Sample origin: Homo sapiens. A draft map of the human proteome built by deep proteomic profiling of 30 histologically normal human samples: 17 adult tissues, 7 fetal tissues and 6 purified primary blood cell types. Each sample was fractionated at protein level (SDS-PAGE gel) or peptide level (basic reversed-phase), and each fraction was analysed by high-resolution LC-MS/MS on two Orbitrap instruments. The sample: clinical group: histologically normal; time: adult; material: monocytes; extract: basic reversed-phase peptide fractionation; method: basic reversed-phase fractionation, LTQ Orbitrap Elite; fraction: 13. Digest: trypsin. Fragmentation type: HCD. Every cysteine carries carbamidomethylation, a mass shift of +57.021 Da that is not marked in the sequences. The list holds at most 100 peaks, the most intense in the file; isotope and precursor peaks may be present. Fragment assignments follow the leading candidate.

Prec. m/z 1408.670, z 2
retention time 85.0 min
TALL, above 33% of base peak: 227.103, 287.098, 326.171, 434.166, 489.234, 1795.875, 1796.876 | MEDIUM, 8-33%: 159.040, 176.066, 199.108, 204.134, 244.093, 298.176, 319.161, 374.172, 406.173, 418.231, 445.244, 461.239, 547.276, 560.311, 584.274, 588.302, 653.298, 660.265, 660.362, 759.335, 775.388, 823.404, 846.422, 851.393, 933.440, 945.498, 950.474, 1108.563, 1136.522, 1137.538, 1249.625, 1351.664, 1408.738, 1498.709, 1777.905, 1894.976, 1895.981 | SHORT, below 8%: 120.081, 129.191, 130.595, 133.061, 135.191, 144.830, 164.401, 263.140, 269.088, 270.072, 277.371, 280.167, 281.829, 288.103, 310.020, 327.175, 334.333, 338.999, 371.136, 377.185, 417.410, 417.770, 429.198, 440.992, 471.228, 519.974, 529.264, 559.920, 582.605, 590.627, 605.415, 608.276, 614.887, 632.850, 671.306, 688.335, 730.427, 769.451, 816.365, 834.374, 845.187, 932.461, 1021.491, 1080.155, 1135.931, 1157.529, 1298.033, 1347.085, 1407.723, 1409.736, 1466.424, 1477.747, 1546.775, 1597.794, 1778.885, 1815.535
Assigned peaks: y2 at 204.134, y3 at 319.161, y4 at 418.231, y5 at 547.276, y6 at 660.362, y7 at 775.388, y8 at 846.422, y9 at 945.498, y10 at 1108.563, y12 at 1351.664, y13 at 1498.709, y14 at 1597.794, y16 at 1795.875, y17 at 1894.976, b1 at 159.040, b2 at 287.098, b3 at 434.166, b5 at 660.265, b6 at 759.335, y5-H2O at 529.264, y16-H2O at 1777.905, y16-NH3 at 1778.885, b2-H2O at 269.088, b2-NH3 at 270.072, a3 at 406.173, internal PT at 199.108, internal PE at 227.103, internal EN at 244.093, internal VY at 263.140, internal VPT-H2O at 280.167, internal VPT at 298.176, internal PEV at 326.171, internal FPE at 374.172, internal NYV at 377.185, internal ADIE at 429.198, internal PTVF at 445.244, internal YVPT at 461.239, internal PEVY at 489.234, internal PEVYV at 588.302, internal PTVFEN at 688.335, imm. F at 120.081, b2 13C at 288.103, internal PEV 13C at 327.175, y16 13C at 1796.876, y17 13C at 1895.981
Top hit: [Carbamyl]-DQFPEVYVPTVFENYVADIEVDGK
Confidence: very high
Not ruled out: none close
Matched intensity: 74%
Backbone bonds with an ion: 19 of 23
Source protein: Transforming protein RhoA (RHOA, P61586)
Position in protein: 28-51
Species: Homo sapiens
Neutral mass: 2815.325 Da
Residues the ladder does not order: P4-E5, P9-T10, E13-N14, G23-K24